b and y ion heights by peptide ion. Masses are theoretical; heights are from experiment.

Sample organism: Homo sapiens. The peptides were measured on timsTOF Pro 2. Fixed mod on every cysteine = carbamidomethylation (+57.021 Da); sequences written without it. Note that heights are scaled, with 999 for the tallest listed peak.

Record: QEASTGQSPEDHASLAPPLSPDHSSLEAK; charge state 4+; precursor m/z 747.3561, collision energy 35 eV
258.108 455 b_2+
329.146 521 b_3+
347.193 170 y_3+
416.178 317 b_4+
492.243 478 y_9++
535.759 440 y_10++
547.309 194 y_5+
574.247 218 b_6+
634.341 99 y_6+
640.828 256 y_12++
669.781 431 b_13++
689.354 999 y_13++
702.305 393 b_7+
713.297 294 b_14++
724.873 208 y_14++
771.400 256 y_7+
781.415 204 y_15++
789.337 204 b_8+
805.358 246 b_16++
824.931 303 y_16++
886.427 331 y_8+
928.979 388 y_18++
958.953 407 b_19++
983.479 237 y_9+
1002.469 284 b_20++
1015.433 204 b_10+
1070.511 279 y_10+
1099.540 185 y_21++
1130.460 270 b_11+
1183.595 47 y_11+
1280.648 312 y_12+
1377.701 204 y_13+
1448.738 52 y_14+
1609.709 118 b_16+

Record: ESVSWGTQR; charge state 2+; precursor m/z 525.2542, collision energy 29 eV
217.082 215 b_2+
316.150 151 b_3+
403.182 66 b_4+
589.262 20 b_5+
647.326 173 y_5+
734.358 999 y_6+
833.426 638 y_7+

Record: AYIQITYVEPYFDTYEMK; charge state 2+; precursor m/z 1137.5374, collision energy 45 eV
235.108 999 b_2+
348.192 288 b_3+
476.250 739 b_4+
570.259 423 y_4+
589.334 989 b_5+
671.307 365 y_5+
690.382 836 b_6+
786.334 355 y_6+
853.445 547 b_7+
952.514 230 b_8+
1081.556 528 b_9+
1193.518 500 y_9+
1322.561 250 y_10+
1421.629 547 y_11+
1584.693 327 y_12+

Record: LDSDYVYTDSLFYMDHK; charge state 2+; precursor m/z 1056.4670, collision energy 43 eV
431.177 755 b_4+
594.241 697 b_5+
693.302 987 y_5+
693.309 743 b_6+
840.371 999 y_6+
856.372 290 b_7+
1040.487 523 y_8+
1256.562 279 y_10+
1419.625 314 y_11+
1419.631 244 b_12+

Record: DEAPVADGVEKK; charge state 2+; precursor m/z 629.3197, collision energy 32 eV
245.077 433 b_2+
275.208 300 y_2+
316.114 338 b_3+
404.250 323 y_3+
413.167 205 b_4+
503.319 257 y_4+
512.235 185 b_5+
560.340 395 y_5+
583.272 314 b_6+
675.367 404 y_6+
698.299 314 b_7+
746.404 866 y_7+
755.321 105 b_8+
845.473 409 y_8+
854.389 309 b_9+
942.525 999 y_9+
983.432 124 b_10+
1013.563 319 y_10+
1111.527 114 b_11+

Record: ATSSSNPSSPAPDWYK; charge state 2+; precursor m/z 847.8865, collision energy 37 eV
496.255 755 y_3+
548.231 767 b_6+
645.284 597 b_7+
708.335 146 y_5+
732.316 500 b_8+
779.372 597 y_6+
819.348 341 b_9+
876.425 804 y_7+
963.457 341 y_8+
987.438 999 b_11+
1050.489 122 y_9+
1147.542 402 y_10+
1261.585 305 y_11+
1348.617 731 y_12+
1385.597 682 b_14+

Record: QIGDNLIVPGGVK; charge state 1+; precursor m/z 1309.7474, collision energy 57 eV
360.224 647 y_4+
414.198 802 b_4+
457.277 957 y_5+
556.345 676 y_6+
641.325 633 b_6+
669.429 830 y_7+
754.409 380 b_7+
853.478 999 b_8+
896.556 661 y_9+
950.531 338 b_9+
1007.552 661 b_10+
1068.605 718 y_11+
1163.642 394 b_12+
1181.689 788 y_12+

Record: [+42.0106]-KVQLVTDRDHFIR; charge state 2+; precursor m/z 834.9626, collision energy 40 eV
270.181 675 b_2+
398.240 806 b_3+
511.324 475 b_4+
610.392 441 b_5+
826.467 214 b_7+
958.485 172 y_7+
1059.533 999 y_8+
1158.601 675 y_9+
1271.686 372 y_10+

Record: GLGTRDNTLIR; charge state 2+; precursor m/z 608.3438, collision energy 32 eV
228.134 617 b_3+
485.283 109 b_5+
502.335 523 y_4+
600.310 671 b_6+
616.378 289 y_5+
714.353 539 b_7+
731.405 515 y_6+
815.401 999 b_8+
887.506 429 y_7+
928.485 492 b_9+
1041.569 390 b_10+

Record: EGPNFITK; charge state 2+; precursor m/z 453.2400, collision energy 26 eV
248.160 760 y_2+
361.245 999 y_3+
508.313 326 y_4+
622.356 576 y_5+
719.409 554 y_6+
759.367 847 b_7+
776.430 293 y_7+

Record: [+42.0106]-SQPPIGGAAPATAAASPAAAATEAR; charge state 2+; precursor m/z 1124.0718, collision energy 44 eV
355.161 457 b_3+
375.199 765 y_3+
452.214 935 b_4+
476.246 765 y_4+
547.283 244 y_5+
565.298 383 b_5+
618.321 733 y_6+
622.320 978 b_6+
679.341 149 b_7+
689.358 244 y_7+
750.378 999 b_8+
821.415 563 b_9+
857.448 733 y_9+
918.468 298 b_10+
944.480 744 y_10+
989.505 244 b_11+
1015.517 776 y_11+
1086.554 839 y_12+
1090.553 244 b_12+
1157.591 287 y_13+
1232.627 510 b_14+
1258.639 393 y_14+
1303.664 223 b_15+
1390.696 638 b_16+
1426.729 468 y_16+
1625.824 298 y_19+

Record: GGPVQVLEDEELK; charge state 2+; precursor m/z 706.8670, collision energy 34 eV
212.103 224 b_3+
260.197 148 y_2+
311.171 232 b_4+
389.239 105 y_3+
439.230 344 b_5+
518.282 76 y_4+
538.298 221 b_6+
633.309 145 y_5+
651.382 192 b_7+
762.352 239 y_6+
780.425 112 b_8+
875.436 999 y_7+
895.452 199 b_9+
974.504 481 y_8+
1024.495 148 b_10+
1102.563 938 y_9+
1201.631 192 y_10+

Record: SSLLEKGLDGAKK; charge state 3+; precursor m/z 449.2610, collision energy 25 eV
275.208 72 y_2+
288.155 70 b_3+
344.703 102 y_7++
401.239 62 b_4+
403.266 96 y_4+
408.751 72 y_8++
472.258 64 b_9++
473.272 90 y_9++
518.293 110 y_5+
529.814 999 y_10++
530.282 12 b_5+
586.356 508 y_11++
600.335 54 b_12++
629.872 175 y_12++
631.377 36 y_6+
658.377 89 b_6+
688.399 100 y_7+
715.398 59 b_7+
816.494 103 y_8+
828.483 50 b_8+
943.509 24 b_9+
945.536 89 y_9+
1058.620 74 y_10+